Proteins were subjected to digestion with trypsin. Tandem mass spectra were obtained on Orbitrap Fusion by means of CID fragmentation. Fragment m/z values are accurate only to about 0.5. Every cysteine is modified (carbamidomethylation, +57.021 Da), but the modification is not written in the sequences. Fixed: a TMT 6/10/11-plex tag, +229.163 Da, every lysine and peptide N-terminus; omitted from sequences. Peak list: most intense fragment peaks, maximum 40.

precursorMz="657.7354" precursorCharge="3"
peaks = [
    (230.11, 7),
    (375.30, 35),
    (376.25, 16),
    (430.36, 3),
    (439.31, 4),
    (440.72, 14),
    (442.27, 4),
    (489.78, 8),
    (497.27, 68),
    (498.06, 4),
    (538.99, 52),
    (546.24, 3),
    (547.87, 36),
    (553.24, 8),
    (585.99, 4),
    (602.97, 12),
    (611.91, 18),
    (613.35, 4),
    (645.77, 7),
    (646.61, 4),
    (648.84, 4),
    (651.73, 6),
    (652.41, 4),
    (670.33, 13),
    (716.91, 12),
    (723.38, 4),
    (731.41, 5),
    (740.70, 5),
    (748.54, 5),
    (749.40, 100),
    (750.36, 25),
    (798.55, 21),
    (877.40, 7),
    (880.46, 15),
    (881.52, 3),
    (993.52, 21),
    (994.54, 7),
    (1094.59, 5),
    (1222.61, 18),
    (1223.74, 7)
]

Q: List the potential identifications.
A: ELPTPLITQPLYK
Assignment confidence: very high, 99%
Lower-ranked matches: none in contention

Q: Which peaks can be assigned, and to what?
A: 375.30: y4^2+, 376.25: y1, 439.31: y5^2+, 440.72: b6^2+, 489.78: y6^2+, 497.27: b7^2+, 538.99: b8-18^2+, 546.24: y7^2+, 547.87: b8^2+, 602.97: y8^2+ or b9-18^2+, 611.91: b9^2+, 652.41: y3, 670.33: b4, 716.91: b11^2+, 731.41: y4-18, 749.40: y4, 798.55: b12^2+, 877.40: y5, 880.46: b6, 881.52: b6 isotope, 993.52: b7, 994.54: b7 isotope, 1094.59: b8, 1222.61: b9, 1223.74: b9 isotope